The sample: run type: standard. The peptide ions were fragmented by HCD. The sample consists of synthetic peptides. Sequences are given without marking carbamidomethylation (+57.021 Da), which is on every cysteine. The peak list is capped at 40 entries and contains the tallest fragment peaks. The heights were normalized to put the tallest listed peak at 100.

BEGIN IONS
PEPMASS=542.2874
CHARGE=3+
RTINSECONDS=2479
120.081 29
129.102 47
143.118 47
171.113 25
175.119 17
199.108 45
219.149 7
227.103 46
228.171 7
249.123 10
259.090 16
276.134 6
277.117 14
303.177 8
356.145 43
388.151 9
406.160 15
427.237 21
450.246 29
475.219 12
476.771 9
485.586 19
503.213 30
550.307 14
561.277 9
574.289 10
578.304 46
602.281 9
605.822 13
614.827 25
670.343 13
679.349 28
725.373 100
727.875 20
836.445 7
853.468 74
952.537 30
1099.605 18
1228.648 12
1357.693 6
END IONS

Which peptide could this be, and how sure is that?
VAPEEFVKFQFQR (high, 99%)

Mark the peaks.
immonium F: 120.081
a2: 143.118
b2: 171.113
y1: 175.119
int(PE-CO): 199.108
int(PE): 227.103
int(VK): 228.171
int(EF-CO): 249.123
int(EE): 259.090
int(FQ): 276.134
int(EF): 277.117
y2: 303.177
int(PEE): 356.145
int(EEF-H2O): 388.151
int(EEF): 406.160
y6++: 427.237
y3: 450.246
y7++: 476.771
y11+++: 485.586
int(PEEF): 503.213
y8++: 550.307
y4-NH3: 561.277
y4: 578.304
int(PEEFV): 602.281
y9-H2O++: 605.822
y9++: 614.827
y10-H2O++: 670.343
y10++: 679.349
y5: 725.373
y11++: 727.875
y6-NH3: 836.445
y6: 853.468
y7: 952.537
y8: 1099.605
y9: 1228.648
y10: 1357.693